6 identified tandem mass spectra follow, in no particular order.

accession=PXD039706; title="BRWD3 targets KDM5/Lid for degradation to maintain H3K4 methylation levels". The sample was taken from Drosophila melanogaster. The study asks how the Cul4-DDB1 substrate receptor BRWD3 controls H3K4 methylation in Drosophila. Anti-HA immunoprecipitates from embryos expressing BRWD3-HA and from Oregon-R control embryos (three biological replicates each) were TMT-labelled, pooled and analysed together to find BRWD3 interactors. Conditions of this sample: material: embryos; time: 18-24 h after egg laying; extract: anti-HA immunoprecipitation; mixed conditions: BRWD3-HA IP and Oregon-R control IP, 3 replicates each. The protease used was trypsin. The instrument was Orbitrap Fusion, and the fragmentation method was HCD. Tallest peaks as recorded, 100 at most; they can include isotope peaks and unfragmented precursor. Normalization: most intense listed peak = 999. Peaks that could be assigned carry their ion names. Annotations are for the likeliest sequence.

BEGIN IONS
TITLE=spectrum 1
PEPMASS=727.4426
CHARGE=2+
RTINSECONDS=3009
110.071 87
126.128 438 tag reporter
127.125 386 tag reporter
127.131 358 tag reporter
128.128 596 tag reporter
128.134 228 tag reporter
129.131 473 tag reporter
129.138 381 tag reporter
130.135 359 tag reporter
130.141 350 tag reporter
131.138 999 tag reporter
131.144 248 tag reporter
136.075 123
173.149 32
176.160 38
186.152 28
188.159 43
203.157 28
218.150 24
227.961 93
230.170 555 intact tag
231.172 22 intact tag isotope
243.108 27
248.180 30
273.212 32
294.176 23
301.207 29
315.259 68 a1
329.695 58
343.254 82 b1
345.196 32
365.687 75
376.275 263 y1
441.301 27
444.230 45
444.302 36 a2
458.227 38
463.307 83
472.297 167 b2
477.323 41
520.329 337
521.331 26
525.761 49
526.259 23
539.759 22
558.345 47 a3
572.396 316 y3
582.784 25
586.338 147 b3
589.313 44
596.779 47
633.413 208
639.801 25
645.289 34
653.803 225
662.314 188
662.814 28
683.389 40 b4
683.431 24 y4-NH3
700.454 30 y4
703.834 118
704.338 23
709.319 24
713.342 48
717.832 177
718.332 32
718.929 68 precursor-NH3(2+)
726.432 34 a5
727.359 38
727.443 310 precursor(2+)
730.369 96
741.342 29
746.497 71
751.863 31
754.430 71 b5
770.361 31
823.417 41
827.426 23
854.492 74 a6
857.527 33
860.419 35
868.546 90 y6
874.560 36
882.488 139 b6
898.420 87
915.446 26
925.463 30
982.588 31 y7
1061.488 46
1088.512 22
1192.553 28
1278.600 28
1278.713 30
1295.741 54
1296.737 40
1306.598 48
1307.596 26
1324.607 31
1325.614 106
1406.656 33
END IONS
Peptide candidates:
1. (tmt)-LENPAQPVK(tmt), probability 99%
Modified residues: a TMT 6/10/11-plex tag on the N-terminus and a TMT 6/10/11-plex tag on K9
Theoretical neutral mass: 1452.8706 Da

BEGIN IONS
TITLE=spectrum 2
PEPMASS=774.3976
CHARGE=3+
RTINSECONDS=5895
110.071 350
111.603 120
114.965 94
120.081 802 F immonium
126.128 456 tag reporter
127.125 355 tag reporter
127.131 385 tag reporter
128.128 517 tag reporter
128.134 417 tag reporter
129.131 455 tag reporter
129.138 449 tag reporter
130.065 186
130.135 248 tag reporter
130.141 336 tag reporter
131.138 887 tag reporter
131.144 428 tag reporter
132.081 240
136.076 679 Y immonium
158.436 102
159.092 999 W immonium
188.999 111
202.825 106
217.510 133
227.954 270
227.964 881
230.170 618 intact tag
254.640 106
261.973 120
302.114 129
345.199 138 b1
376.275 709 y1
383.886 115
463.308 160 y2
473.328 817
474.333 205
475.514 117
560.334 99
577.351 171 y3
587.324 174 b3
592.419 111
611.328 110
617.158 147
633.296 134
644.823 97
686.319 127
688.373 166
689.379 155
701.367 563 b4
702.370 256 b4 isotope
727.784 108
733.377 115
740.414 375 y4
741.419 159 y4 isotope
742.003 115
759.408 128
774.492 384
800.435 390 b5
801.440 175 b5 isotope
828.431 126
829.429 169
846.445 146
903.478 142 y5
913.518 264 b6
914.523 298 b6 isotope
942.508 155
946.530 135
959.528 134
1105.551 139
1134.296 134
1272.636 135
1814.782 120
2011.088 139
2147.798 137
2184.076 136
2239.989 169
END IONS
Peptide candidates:
1. (tmt)-DLENVLWGDFYYNSK(tmt), probability 99%
Modified residues: a TMT 6/10/11-plex tag on the N-terminus and a TMT 6/10/11-plex tag on K15
Theoretical neutral mass: 2320.1781 Da

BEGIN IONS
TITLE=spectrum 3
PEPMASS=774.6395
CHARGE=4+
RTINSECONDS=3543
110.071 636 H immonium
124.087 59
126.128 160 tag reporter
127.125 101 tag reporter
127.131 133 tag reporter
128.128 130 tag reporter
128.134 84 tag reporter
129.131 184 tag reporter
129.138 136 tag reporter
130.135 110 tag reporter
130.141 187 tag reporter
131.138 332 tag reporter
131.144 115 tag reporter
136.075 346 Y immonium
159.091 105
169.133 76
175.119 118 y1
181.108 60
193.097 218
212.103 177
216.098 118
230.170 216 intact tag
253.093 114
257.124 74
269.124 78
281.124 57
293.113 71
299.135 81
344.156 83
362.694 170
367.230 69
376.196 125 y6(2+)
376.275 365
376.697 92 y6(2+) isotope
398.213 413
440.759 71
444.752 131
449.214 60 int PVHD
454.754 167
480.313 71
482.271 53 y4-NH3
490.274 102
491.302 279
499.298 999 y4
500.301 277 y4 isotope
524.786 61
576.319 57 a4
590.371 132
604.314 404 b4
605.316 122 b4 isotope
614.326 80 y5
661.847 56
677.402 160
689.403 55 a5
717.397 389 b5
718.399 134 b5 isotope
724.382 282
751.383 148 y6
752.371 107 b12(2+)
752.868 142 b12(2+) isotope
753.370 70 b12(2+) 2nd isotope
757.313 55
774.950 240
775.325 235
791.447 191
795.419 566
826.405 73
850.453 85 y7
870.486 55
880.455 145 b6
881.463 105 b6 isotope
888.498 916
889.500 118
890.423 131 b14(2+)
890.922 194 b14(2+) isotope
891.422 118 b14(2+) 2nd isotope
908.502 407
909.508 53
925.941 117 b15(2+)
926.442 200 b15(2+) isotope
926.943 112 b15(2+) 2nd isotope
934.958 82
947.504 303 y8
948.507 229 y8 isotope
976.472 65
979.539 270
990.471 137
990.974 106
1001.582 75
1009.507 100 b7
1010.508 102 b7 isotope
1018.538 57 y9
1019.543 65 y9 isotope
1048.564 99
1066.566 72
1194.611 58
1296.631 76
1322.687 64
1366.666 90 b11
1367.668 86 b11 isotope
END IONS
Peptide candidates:
1. (tmt)-GSTEIYEGQTAHFEAQVAPVHDPNLR, probability 99%
Modified residues: a TMT 6/10/11-plex tag on the N-terminus
Theoretical neutral mass: 3094.5311 Da

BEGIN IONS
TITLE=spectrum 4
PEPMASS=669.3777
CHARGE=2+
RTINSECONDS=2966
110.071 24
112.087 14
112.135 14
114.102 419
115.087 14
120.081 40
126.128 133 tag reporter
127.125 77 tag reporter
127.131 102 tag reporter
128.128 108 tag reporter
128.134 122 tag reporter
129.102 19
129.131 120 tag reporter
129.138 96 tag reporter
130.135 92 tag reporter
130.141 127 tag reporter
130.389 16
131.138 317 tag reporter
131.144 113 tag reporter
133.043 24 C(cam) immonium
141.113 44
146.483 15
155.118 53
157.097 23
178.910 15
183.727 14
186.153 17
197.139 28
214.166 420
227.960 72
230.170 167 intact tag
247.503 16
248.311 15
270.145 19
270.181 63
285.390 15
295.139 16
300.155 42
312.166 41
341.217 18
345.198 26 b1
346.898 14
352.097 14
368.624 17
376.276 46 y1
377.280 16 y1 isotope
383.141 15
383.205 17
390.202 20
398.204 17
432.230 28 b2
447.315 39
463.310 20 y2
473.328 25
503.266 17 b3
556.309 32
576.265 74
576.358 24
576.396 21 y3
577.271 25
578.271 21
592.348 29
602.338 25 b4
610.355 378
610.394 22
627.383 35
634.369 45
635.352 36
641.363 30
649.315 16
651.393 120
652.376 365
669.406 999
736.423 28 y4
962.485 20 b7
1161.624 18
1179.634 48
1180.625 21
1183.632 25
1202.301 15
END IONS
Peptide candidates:
1. (tmt)-DSAVC(cam)LSK(tmt), probability 90%
Modified residues: a TMT 6/10/11-plex tag on the N-terminus, carbamidomethylation on C5 and a TMT 6/10/11-plex tag on K8
Theoretical neutral mass: 1336.7426 Da

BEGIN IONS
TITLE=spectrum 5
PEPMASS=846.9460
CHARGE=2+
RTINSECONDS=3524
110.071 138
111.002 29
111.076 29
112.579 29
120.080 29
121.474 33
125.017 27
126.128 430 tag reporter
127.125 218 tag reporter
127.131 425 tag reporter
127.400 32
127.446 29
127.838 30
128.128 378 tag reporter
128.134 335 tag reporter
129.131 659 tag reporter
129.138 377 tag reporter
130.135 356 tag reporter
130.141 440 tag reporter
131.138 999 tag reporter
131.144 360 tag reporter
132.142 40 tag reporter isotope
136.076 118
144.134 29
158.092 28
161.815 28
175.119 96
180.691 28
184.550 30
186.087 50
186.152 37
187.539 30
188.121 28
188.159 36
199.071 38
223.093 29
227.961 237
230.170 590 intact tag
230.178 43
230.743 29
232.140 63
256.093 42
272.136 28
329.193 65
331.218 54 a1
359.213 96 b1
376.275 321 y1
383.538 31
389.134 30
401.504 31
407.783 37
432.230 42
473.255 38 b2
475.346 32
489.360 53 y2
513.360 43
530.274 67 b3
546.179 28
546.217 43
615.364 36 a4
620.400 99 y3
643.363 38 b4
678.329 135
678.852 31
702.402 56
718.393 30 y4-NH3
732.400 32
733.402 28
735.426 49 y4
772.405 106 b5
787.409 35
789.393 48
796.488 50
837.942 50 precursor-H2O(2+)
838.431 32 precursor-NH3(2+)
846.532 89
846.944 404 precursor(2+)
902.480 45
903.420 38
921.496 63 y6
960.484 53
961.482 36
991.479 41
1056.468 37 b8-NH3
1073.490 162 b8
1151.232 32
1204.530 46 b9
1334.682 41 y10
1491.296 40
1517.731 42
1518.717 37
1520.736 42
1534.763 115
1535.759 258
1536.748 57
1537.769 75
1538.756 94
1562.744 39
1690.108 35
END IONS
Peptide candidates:
1. (tmt)-ENGIEGEDMLK(tmt), probability 99%
Modified residues: a TMT 6/10/11-plex tag on the N-terminus and a TMT 6/10/11-plex tag on K11
Theoretical neutral mass: 1691.8806 Da

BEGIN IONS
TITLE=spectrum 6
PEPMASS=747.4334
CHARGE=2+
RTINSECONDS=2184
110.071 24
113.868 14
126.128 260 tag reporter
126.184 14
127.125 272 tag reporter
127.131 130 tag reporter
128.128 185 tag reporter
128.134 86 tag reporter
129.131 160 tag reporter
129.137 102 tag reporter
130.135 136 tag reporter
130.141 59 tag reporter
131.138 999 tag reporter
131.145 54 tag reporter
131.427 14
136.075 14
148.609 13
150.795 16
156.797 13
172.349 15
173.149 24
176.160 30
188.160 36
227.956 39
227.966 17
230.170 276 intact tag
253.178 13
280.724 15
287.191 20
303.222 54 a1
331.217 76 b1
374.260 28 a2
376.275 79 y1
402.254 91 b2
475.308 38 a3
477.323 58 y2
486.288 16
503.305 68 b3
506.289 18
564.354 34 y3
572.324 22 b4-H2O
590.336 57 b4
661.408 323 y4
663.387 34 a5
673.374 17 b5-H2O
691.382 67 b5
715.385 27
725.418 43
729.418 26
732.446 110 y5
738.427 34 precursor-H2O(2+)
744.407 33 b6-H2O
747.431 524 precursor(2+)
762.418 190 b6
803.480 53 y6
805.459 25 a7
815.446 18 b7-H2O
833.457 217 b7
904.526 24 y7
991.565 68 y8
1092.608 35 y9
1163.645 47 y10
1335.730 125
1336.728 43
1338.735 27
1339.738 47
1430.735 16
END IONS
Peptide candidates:
1. (tmt)-TATSTAAPSTK(tmt), probability 99%
Modified residues: a TMT 6/10/11-plex tag on the N-terminus and a TMT 6/10/11-plex tag on K11
Theoretical neutral mass: 1492.8503 Da